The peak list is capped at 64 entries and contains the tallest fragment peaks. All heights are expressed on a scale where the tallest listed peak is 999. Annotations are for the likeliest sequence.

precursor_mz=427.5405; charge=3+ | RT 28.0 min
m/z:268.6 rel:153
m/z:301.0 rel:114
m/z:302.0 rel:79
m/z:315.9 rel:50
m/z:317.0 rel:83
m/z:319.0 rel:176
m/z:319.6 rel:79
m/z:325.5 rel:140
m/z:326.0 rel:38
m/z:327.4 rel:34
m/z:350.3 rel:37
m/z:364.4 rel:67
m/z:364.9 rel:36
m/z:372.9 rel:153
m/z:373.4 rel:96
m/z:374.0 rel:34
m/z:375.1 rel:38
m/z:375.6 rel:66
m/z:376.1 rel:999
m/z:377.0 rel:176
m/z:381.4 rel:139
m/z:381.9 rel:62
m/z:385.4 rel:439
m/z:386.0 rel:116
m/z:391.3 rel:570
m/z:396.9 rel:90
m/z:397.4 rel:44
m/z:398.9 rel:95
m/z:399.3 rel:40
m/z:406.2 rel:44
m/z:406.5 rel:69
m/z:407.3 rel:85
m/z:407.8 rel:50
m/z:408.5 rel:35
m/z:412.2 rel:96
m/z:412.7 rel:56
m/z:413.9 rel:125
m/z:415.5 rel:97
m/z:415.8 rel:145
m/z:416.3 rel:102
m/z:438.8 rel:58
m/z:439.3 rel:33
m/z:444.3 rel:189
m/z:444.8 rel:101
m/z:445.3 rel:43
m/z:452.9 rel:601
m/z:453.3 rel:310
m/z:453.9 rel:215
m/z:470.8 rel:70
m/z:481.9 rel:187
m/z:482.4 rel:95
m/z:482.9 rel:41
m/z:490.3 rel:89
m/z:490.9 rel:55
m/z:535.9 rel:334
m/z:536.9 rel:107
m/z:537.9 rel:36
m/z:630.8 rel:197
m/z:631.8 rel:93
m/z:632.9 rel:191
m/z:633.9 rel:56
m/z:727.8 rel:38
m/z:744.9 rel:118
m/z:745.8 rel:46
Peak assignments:
y1 376.1
b7^2+ 452.9
y2 535.9
b5 630.8
y1 iso1 377.0
b6^2+ or y7^3+ 372.9
y3^2+ 325.5
b3 413.9
b6 744.9
a3 386.0
b2 301.0
y2 iso1 536.9
b5 iso1 631.8
y6^2+ 490.3
b4 470.8
b5^2+ 315.9
b6 iso1 745.8
Suggested sequence: YHLGC(cam)NC(cam)K(tmt)
Match probability: 0.90
Next best: n/a
Modified residues: carbamidomethylation on C5, carbamidomethylation on C7 and a TMT 6/10/11-plex tag on K8
Chemical formula: C51[13C]4H86N15[15N]O15S2
Calculated mass: 1279.6005 Da
Order taken from the database: Y1-H2

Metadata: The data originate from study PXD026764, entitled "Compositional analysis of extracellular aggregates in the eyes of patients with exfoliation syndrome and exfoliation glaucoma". The sample was obtained from Homo sapiens. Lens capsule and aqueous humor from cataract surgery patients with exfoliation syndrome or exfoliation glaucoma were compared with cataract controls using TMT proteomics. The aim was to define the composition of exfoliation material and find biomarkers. Sample conditions: material: lens capsule; fraction: 21% acetonitrile elution step. Proteins were proteolysed with trypsin. Tandem mass spectra were obtained on Orbitrap Fusion by means of CID fragmentation. The fragment scans are low resolution (about ±0.5 m/z).